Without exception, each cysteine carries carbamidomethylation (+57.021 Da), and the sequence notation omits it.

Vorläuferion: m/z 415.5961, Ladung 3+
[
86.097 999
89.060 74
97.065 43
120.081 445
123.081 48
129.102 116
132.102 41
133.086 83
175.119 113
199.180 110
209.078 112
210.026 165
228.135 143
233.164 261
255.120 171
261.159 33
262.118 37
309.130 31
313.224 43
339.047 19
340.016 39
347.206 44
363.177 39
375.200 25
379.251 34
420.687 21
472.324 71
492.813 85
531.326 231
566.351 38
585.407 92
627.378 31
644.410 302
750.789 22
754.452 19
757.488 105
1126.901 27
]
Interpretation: LFGGLILDIKR - near certain
Modified residues: none; Molecular formula: C59H101N15O14; Theoretical neutral mass: 1243.7652 Da; Error: +1.0 ppm; Bond coverage: 7 of 10; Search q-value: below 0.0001; Order taken from the database: D8-K10
Peak labels:
| m/z | ion |
|---|---|
| 86.097 | immonium L/I |
| 120.081 | immonium F |
| 175.119 | y1 |
| 228.135 | int GGL |
| 233.164 | a2 |
| 261.159 | b2 |
| 262.118 | int FGG |
| 347.206 | a4 |
| 375.200 | b4 |
| 379.251 | y6++ |
| 492.813 | y9++ |
| 531.326 | y4 |
| 566.351 | y10++ |
| 627.378 | y5-NH3 |
| 644.410 | y5 |
| 757.488 | y6 |

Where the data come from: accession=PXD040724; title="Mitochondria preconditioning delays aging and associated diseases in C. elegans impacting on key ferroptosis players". The analysed material came from Caenorhabditis elegans. Digest: trypsin. The data come from Q Exactive.